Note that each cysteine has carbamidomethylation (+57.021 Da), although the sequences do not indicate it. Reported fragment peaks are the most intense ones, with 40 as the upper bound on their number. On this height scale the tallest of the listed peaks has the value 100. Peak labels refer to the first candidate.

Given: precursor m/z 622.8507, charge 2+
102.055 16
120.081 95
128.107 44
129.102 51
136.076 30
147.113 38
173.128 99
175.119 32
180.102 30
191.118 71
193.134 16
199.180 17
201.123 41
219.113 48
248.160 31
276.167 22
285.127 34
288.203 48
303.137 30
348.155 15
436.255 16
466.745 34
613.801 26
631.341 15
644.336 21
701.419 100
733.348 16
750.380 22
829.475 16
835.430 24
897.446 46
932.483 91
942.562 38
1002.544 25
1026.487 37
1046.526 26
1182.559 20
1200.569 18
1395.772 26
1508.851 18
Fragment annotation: 147.11 [y1 +K]; 248.16 [y2 +T]; 701.42 [y7]; 829.48 [y8 +Q]; 942.56 [y9 +L]; 303.14 [b2 +(+42.01)-LM(+15.99)]; 129.10 [y1-H2O]; 285.13 [b2-H2O]; 128.11 [a1]
Shortlist:
- (+42.01)-LM(+15.99)LQPATLATK, 0.80

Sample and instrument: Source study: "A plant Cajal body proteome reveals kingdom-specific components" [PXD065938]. Biological source: Nicotiana benthamiana. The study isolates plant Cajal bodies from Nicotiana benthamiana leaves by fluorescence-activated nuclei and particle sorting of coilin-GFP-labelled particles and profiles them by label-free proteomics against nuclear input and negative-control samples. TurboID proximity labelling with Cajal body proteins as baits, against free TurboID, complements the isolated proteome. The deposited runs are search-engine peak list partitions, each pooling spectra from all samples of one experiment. Recorded for this sample: material: leaf nuclear fractions and isolated Cajal bodies; extract: fluorescence-activated sorted nuclei and particles, crosslink reversed; method: label-free, Orbitrap Exploris 480, top20 HCD; pooled peak list. The proteins had been digested by trypsin. Processing: isotope clusters collapsed and converted to charge 1; other peaks left as measured.